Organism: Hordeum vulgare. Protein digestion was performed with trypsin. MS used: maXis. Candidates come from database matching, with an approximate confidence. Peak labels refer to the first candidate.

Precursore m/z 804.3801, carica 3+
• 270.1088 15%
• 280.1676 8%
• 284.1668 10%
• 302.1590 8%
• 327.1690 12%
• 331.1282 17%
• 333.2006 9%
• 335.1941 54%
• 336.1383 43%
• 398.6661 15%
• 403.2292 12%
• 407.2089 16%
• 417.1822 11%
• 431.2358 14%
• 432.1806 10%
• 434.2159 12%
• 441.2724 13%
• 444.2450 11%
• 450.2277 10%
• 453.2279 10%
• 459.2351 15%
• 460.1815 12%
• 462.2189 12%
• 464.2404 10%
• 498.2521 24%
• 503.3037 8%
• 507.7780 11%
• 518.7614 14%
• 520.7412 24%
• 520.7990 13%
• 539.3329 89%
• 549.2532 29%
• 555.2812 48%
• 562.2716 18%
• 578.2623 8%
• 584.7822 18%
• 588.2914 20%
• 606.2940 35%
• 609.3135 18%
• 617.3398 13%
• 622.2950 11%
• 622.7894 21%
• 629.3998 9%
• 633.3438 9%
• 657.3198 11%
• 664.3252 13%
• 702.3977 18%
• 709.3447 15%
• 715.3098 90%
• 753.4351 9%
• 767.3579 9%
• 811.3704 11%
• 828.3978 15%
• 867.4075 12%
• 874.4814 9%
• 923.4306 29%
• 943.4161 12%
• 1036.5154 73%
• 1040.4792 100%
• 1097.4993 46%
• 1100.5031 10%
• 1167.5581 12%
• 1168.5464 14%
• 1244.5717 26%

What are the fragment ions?
m/z 270.11: int GPD
m/z 331.13: int GGDT
m/z 335.19: y3
m/z 336.14: int MFG
m/z 417.18: int FGPD
m/z 462.22: b9^2+
m/z 518.76: b10^2+
m/z 520.74: y9^2+
m/z 549.25: y10^2+
m/z 555.28: y5
m/z 562.27: int PYGIM
m/z 606.29: b6
m/z 622.79: y11^2+
m/z 709.34: int PYGIMF
m/z 715.31: y6
m/z 811.37: y7-NH3
m/z 828.40: y7
m/z 923.43: b9
m/z 943.42: y8
m/z 1036.52: b10
m/z 1040.48: y9
m/z 1097.50: y10
m/z 1167.56: b11
m/z 1244.57: y11

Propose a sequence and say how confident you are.
KFGGDTPYGIMFGPDIC(+57.02)GYSTK (firm, 99%)

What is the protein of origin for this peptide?
Calreticulin (F2D365), residues 127 to 148; it is shared, with other genes numbering 1.

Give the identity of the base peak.
m/z 1040.4792 represents y9, namely the last 9 residues (PDICGYSTK), charge 1+.